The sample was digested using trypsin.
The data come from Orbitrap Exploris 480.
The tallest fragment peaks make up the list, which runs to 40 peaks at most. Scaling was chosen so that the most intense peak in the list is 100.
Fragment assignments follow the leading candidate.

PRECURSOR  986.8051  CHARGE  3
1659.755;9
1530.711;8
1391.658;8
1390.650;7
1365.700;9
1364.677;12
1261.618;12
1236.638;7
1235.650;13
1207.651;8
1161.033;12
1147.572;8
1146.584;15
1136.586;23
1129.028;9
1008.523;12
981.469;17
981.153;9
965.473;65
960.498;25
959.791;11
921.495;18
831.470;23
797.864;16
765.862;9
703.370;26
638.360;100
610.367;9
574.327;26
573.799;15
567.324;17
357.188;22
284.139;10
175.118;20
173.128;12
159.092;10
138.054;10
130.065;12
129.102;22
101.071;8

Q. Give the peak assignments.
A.
- 638.360: b6
- 965.473: prec-CH4SO^3+
- 703.370: y6
- 574.327: y5
- 960.498: y8
- 831.470: y7
- 1136.586: b10
- 357.188: b3
- 175.118: y1
- 921.495: b8
- 567.324: b5
- 797.864: y13^2+
- 573.799: y9^2+
- 1146.584: y9
- 1235.650: b11
- 1008.523: b9
- 1161.033: y19^2+
- 1364.677: b12
- 1261.618: y10
- 159.092: imm W
- 284.139: PW internal
- 610.367: a6
- 1129.028: y19-CH4SO^2+
- 765.862: y13-CH4SO^2+
- 1659.755: y14-CH4SO
- 1530.711: y13-CH4SO
- 1207.651: a11
- 101.071: imm Q
- 1391.658: y11 13C
- 1390.650: y11

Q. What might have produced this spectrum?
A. RAEPLAPWSQVEGM[Oxidation]EDWEKESALQR, probability 99%

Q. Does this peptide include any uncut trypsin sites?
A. The peptide has 2, after R1 and K19.

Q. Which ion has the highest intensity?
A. The peak at m/z 638.360 is b6: the first 6 residues (RAEPLA), charge 1+.